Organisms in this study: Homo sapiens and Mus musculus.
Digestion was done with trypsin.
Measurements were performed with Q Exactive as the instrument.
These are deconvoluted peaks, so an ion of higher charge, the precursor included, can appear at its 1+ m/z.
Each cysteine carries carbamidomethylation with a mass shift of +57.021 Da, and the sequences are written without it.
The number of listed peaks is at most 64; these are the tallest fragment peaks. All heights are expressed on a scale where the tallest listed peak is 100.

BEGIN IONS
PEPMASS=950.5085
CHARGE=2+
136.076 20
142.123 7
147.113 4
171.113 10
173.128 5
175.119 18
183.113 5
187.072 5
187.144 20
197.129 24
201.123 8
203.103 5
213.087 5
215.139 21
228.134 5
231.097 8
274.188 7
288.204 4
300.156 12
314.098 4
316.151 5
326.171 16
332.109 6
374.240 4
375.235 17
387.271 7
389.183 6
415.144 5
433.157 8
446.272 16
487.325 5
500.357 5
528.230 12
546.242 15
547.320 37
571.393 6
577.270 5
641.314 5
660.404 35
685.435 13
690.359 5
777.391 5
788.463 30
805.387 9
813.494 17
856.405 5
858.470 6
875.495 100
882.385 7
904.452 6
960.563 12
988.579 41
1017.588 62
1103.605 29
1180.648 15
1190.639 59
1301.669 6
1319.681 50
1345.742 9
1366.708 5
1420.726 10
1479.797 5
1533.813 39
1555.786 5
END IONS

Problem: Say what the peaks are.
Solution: immonium Y (136.076) | y1 (175.119) | y2 (274.188) | internal LGE (300.156) | y3 (387.271) | y4 (500.357) | y5 (571.393) | y6 (685.435) | y7 (813.494) | y8 (960.563) | y9 (1017.588) | y10 (1180.648) | y12 (1366.708) | y13 (1479.797)

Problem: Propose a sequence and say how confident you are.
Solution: YEKLGEYGFQNAILVR [highly likely]

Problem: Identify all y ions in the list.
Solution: y1, y2, y3, y4, y5, y6, y7, y8, y9, y10, y12 and y13.

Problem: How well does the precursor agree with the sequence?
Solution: The deviation from the calculated m/z of 950.5018 is +7.0 ppm.